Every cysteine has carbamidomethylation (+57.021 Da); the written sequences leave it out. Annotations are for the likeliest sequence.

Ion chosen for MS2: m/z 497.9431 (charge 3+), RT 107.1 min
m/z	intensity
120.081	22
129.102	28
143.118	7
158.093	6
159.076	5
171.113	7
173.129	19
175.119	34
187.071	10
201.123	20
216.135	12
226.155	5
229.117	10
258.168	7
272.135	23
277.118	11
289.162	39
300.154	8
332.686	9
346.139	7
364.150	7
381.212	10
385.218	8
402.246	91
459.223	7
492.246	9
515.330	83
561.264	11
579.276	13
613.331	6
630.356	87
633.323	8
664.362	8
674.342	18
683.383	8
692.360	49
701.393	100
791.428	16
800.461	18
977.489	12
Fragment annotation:
m/z 175.12: y1 +R
m/z 289.16: y2 +N
m/z 402.25: y3 +I
m/z 515.33: y4 +L
m/z 258.17: y4^2+
m/z 630.36: y5 +D
m/z 701.39: y6 +A
m/z 800.46: y7 +V
m/z 216.14: b2 +SK
m/z 492.25: b4 +FE
m/z 579.28: b5 +S
m/z 692.36: b6 +L
m/z 791.43: b7 +V
m/z 977.49: b9 +AD
m/z 158.09: y1-NH3
m/z 272.14: y2-NH3
m/z 385.22: y3-NH3
m/z 613.33: y5-NH3
m/z 683.38: y6-H2O
m/z 561.26: b5-H2O
m/z 664.36: a6
m/z 143.12: int VA-CO
m/z 159.08: int AD-CO
m/z 171.11: int VA
m/z 173.13: int SL-CO
m/z 187.07: int AD
m/z 201.12: int SL
m/z 229.12: int DL
m/z 277.12: int FE
m/z 300.15: int ADL
m/z 346.14: int FES-H2O
m/z 364.15: int FES
m/z 120.08: immonium F
Top hit: SKFESLVADLINR
Match confidence: confident, 98%
Could also be: none found
Mods: none | Elemental formula: C66H110N18O21 | Mass error: -1.2 ppm | Protein's organism: Nematostella vectensis | Stretches of unproven order: S1-K2, F3-E4

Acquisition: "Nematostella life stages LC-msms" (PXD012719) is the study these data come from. Sample source (organism): Nematostella vectensis. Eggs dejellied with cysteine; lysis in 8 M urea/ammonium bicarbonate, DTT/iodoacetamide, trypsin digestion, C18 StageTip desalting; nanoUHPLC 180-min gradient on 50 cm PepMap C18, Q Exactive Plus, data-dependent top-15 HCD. The enzyme used for digestion was trypsin. Fragmentation was carried out by HCD.